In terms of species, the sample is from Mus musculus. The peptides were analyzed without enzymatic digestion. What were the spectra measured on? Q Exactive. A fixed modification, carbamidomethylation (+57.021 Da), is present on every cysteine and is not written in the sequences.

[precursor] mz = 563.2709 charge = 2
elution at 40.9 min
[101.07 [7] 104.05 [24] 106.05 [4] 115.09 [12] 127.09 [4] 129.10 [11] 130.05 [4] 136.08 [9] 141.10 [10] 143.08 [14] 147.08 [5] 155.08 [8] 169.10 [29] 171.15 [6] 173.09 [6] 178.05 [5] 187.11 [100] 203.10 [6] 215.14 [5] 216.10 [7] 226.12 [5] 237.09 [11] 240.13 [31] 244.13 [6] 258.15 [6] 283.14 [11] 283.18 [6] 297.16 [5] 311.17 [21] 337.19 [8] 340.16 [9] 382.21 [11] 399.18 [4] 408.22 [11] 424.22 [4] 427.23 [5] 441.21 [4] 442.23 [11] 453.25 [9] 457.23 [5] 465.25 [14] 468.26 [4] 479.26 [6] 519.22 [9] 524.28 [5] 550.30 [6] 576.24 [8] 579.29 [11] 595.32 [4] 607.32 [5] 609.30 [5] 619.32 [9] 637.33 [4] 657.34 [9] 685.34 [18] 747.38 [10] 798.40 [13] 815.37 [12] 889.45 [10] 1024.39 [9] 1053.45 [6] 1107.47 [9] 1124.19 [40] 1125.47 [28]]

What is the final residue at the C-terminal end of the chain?
Serine, i.e. S.

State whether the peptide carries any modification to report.
No reportable modification.

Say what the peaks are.
y(1) at 106.05; y(2) at 237.09; y(5) at 519.22; y(6) at 576.24; y(9) at 815.37; b(2) at 143.08; b(3) at 240.13; b(4) at 311.17; b(5) at 408.22; b(6) at 479.26; b(7) at 550.30; b(8) at 607.32; b(11) at 889.45; a(2) at 115.09; a(4) at 283.18; int. AGP at 226.12; int. PGQ at 283.14; int. PAAG at 297.16; int. APAP at 337.19; int. GPGQ at 340.16; int. PAPAAG at 465.25; imm(Q) at 101.07; imm(M) at 104.05

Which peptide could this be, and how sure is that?
* AAPAPAAGPGQMS, 99%

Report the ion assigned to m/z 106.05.
The peak at m/z 106.05 is y(1): the last residue (S), charge 1+.

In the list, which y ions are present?
y1, y2, y5, y6 and y9.